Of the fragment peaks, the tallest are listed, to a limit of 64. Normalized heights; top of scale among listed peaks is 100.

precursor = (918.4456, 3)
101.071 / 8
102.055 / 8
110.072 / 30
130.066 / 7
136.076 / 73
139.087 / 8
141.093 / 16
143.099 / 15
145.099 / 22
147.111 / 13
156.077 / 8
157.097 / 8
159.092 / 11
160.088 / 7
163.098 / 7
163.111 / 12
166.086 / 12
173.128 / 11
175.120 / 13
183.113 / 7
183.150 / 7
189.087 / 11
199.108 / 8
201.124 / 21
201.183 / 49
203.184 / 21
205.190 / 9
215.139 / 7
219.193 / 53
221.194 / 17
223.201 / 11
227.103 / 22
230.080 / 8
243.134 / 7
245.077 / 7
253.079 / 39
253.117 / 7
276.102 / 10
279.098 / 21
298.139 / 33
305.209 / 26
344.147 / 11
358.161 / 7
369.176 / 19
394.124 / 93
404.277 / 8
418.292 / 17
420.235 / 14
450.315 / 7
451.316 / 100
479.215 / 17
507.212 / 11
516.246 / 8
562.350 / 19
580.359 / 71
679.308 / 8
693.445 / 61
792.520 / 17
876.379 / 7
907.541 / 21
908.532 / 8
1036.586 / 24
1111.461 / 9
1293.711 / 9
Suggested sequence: YDDLPEAAFYM[Oxidation]QGSIEDVIEK[iTRAQ8plex], medium, 70%; alternatively YDDLP[Oxidation]EAAFYMQGSIEDVIEK[iTRAQ8plex], very low, 25%
Peaks accounted for for the first candidate:
m/z 101.071: Imm-Q
m/z 102.055: Imm-E
m/z 136.076: Imm-Y
m/z 173.128: internal-SI-CO
m/z 183.113: internal-SI-H2O
m/z 199.108: internal-PE-CO
m/z 201.124: internal-SI
m/z 215.139: internal-IE-CO
m/z 227.103: internal-PE
m/z 243.134: internal-IE
m/z 245.077: internal-ED
m/z 276.102: internal-M[Oxidation]Q
m/z 279.098: b2
m/z 298.139: internal-PEA
m/z 344.147: internal-DDL
m/z 358.161: internal-IED
m/z 369.176: internal-PEAA
m/z 394.124: b3
m/z 451.316: y1
m/z 479.215: a4
m/z 507.212: b4
m/z 516.246: internal-PEAAF
m/z 562.350: y2-H2O
m/z 580.359: y2
m/z 679.308: internal-PEAAFY
m/z 693.445: y3
m/z 792.520: y4
m/z 907.541: y5
m/z 1036.586: y6
m/z 1293.711: y9

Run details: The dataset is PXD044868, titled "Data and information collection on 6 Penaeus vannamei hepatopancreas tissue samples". Species sampled: Penaeus vannamei. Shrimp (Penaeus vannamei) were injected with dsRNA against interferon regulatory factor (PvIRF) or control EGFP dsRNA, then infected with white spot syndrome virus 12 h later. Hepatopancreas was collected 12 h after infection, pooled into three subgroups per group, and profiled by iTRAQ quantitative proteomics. Recorded for this sample: material: hepatopancreas; treatment: white spot syndrome virus infection; time: 12 h post infection. The peptides come from proteins digested with trypsin. What were the spectra measured on? Q Exactive HF.